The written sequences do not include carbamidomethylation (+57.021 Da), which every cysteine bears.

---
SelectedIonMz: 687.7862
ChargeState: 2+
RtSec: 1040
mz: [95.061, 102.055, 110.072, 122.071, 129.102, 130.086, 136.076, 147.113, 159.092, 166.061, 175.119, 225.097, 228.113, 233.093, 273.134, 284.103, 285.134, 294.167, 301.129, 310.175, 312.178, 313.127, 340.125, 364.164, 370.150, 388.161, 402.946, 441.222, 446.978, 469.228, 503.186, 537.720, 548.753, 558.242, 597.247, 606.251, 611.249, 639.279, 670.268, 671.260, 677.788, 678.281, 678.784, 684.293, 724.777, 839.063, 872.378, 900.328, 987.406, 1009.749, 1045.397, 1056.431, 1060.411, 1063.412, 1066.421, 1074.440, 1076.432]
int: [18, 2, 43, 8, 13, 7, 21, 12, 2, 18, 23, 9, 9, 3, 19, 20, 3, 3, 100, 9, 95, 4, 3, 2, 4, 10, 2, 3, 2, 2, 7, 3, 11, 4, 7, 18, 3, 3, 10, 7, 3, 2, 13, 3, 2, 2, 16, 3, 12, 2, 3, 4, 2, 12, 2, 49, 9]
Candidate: YHSDWQMDHR
How sure: 99%
Lower-ranked matches: none in contention
Modifications: none
Monoisotopic mass: 1373.5571 Da
Precursor mass error: +0.5 ppm
Matched intensity: 69%
Cleavages seen: 7 of 9
Observed mass: 1373.558 Da
Fragment assignments: [(110.07, "imm H"), (136.08, "imm Y"), (159.09, "imm W"), (175.12, "y1"), (225.10, "internal HS"), (273.13, "a2"), (294.17, "y2-H2O"), (301.13, "b2"), (312.18, "y2"), (340.13, "internal HSD"), (370.15, "b3-H2O"), (388.16, "b3"), (503.19, "b4"), (537.72, "y8^2+"), (558.24, "y4"), (597.25, "y9-H2O^2+"), (606.25, "y9^2+"), (671.26, "b5-H2O"), (678.78, "prec-H2O^2+"), (872.38, "y6"), (987.41, "y7"), (1056.43, "y8-H2O"), (1074.44, "y8")]

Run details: Sample origin: Homo sapiens. Experimental condition: strain: LoVo. The digestion used trypsin. For these spectra the fragmentation method was HCD.